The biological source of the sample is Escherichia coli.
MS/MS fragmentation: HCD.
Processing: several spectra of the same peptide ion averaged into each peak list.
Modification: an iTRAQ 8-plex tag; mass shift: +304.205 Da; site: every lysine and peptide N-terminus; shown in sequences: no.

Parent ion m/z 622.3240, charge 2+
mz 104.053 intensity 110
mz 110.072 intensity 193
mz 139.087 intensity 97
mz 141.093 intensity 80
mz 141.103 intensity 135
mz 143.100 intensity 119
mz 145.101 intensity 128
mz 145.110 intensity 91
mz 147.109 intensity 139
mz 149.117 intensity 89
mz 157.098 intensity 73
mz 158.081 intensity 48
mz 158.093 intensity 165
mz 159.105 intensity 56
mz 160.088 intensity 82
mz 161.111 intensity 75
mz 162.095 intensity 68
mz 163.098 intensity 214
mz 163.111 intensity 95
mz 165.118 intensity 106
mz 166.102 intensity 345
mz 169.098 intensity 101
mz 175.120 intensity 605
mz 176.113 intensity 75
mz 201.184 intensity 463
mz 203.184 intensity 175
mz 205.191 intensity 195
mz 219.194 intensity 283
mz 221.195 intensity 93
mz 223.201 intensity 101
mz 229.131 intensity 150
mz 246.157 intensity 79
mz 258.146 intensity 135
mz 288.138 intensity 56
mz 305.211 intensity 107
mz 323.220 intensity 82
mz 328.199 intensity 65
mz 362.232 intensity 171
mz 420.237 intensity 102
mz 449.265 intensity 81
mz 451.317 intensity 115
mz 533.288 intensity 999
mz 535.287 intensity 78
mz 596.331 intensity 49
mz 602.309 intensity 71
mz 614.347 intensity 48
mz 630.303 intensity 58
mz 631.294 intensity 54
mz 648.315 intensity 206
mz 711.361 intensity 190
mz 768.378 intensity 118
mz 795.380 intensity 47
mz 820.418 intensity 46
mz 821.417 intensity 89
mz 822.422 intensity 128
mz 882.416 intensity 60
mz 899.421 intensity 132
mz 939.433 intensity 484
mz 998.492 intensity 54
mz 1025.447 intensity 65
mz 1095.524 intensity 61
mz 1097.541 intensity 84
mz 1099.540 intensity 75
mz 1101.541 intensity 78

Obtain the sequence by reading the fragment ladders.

The precursor has m/z 622.3240 and charge 2+, which gives a neutral mass of 1242.633 Da.

y series from the C-terminal end, starting value H2O + H+ (19.018):
y1 175.120: +156.102 = R
y2 246.157: +71.037 = A
y ion 533.288: +287.131 = tentatively M + R, or T + W, order unknown
y ion 648.315: +115.027 = a mass that would fit D
y ion 795.380: +147.065 = F
y ion 882.416: +87.036 = S
From the end of the y ladder to the whole peptide (MH+): 361.22 = G with the terminal +304.21

In the b series, reading runs from the N-terminus and begins at a proton (1.007):
b1 362.232: +361.225 = G with the terminal +304.21
b2 449.265: +87.033 = S
b3 596.331: +147.066 = F
b4 711.361: +115.030 = a mass that would fit D
b5 768.378: +57.017 = G
b6 899.421: +131.043 = M
b7 998.492: +99.071 = V
Final b -> MH+ less water: 227.14 = tentatively A + R, or L/I + N, or Q + V, order unknown

Combined: GSF{115.030}GMVAR. These steps give only the mass of each gap.

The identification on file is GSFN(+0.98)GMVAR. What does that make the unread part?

Gap 115.030 -> N(+0.98) (115.027)
Total: 1242.633 Da calculated, 1242.633 Da from the precursor.

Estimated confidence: 0.99
Fragment assignments: 104.053 -> imm. M, 158.093 -> y(1)-NH3, 175.120 -> y(1), 229.131 -> y(2)-NH3, 246.157 -> y(2), 288.138 -> int(GMV), 305.211 -> cleaved tag, 328.199 -> y(3)-NH3, 362.232 -> b(1), 449.265 -> b(2), 533.288 -> y(5), 596.331 -> b(3), 631.294 -> y(6)-NH3, 648.315 -> y(6), 711.361 -> b(4), 768.378 -> b(5), 795.380 -> y(7), 882.416 -> y(8), 899.421 -> b(6), 998.492 -> b(7)